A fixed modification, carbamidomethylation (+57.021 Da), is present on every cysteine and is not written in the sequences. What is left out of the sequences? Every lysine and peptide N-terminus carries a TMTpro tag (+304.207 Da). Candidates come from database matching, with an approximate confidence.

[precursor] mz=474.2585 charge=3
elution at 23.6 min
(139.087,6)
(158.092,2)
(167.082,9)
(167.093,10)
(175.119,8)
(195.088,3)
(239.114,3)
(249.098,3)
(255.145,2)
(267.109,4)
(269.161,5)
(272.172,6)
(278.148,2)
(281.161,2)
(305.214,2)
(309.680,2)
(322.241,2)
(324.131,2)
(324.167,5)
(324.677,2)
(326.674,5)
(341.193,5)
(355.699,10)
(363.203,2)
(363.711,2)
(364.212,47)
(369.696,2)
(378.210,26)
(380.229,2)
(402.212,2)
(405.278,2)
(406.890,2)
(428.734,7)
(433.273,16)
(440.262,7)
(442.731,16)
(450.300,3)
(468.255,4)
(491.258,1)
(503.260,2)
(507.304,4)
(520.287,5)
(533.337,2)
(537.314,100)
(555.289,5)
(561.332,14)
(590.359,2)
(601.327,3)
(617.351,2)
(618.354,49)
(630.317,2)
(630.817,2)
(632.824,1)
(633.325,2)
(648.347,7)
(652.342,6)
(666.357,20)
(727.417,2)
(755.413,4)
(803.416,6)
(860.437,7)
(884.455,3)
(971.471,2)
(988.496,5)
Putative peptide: QQGHEPVS[-18.0106]PR
Estimated confidence: 0.90
PTMs: dehydration on S8; Elemental formula: C55[13C]7H98N18[15N]2O18; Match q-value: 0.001; From protein: WW domain-containing adapter protein with coiled-coil (WAC, Q9BTA9); Location: 504-513; Order taken from the database: none
Fragment assignments:
175.12: y1
272.17: y2
341.19: y3
440.26: y4
537.31: y5
269.16: y5++
666.36: y6
803.42: y7
402.21: y7++
860.44: y8
988.50: y9
433.27: b1
561.33: b2
618.35: b3
755.41: b4
378.21: b4++
884.46: b5
442.73: b5++
491.26: b6++
158.09: y1-NH3
255.15: y2-NH3
324.17: y3-NH3
520.29: y5-NH3
648.35: y6-H2O
324.68: y6-H2O++
971.47: y9-NH3
601.33: b3-NH3
369.70: b4-NH3++
405.28: a1
533.34: a2
590.36: a3
727.42: a4
468.26: p-H2O+++
139.09: int S[-18.0106]P-CO
167.08: int S[-18.0106]P
167.09: int GH-CO
195.09: int GH
239.11: int HE-CO
249.10: int HE-H2O
267.11: int HE
324.13: int GHE
363.20: int PVS[-18.0106]P
305.21: intact tag

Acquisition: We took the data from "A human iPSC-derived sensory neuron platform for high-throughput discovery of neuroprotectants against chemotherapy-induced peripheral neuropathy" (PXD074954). The sample originates from Homo sapiens. The sample: run type: fraction series; extract: Fe-NTA phosphopeptide enrichment; fraction: 7. Enzymatic digestion was performed using trypsin. Precursors were fragmented using HCD; instrument: Orbitrap Ascend.